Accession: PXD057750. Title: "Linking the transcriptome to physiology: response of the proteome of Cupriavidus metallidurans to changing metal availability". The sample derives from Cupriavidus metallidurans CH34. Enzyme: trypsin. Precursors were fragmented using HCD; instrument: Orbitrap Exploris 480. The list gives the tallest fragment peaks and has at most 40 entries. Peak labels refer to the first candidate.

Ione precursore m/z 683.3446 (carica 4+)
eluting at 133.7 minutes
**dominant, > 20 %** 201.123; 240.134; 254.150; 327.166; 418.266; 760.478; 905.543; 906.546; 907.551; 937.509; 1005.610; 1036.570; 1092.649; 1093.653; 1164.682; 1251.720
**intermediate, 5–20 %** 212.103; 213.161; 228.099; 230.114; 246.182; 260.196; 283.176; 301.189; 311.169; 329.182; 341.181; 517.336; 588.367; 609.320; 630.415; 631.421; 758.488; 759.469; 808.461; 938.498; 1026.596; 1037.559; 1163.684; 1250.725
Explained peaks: y2 246.18, y6 588.37, b4 609.32
Suggested sequence: KWFFLTADYAFGHSLENDTAAVVK - possible
Measured neutral mass: 2729.349 Da